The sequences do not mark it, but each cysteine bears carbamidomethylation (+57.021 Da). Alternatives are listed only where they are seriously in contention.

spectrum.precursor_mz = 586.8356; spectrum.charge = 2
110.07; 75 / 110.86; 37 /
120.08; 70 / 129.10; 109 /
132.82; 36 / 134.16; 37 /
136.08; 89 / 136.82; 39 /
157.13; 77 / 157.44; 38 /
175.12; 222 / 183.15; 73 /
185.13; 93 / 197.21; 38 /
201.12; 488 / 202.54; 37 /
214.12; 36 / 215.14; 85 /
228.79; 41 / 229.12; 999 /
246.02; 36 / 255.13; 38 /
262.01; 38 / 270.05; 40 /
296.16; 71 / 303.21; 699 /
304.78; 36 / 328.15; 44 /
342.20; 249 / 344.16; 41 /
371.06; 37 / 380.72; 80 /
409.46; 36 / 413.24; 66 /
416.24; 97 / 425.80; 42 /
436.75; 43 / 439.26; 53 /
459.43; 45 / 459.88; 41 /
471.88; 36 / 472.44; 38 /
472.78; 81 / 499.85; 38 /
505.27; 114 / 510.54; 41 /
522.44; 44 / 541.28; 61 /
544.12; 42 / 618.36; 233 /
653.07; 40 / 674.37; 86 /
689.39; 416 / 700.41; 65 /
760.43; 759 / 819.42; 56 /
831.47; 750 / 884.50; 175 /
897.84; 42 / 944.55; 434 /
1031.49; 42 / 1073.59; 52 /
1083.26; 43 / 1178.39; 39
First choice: VELAAALSDKR, confident
Modifications: none | Calculated mass: 1171.6561 Da | Precursor mass error: +0.5 ppm | Explained intensity: 72% | Bonds covered: 9 of 10 | Precursor neutral mass: 1171.657 Da | Residues whose order the peaks leave open: S8-D9
Labelled peaks:
175.12 y1
303.21 y2
505.27 y4
618.36 y5
689.39 y6
760.43 y7
380.72 y7²⁺
831.47 y8
416.24 y8²⁺
944.55 y9
472.78 y9²⁺
1073.59 y10
229.12 b2
342.20 b3
413.24 b4
201.12 a2
157.13 LA-CO internal
185.13 LA internal
214.12 AAA internal

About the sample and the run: The material is from Homo sapiens. Conditions of this sample: clinical group: histologically normal; time: adult; material: pancreas; extract: basic reversed-phase peptide fractionation; method: basic reversed-phase fractionation, LTQ Orbitrap Elite; fraction: 03. Fragmentation method: HCD.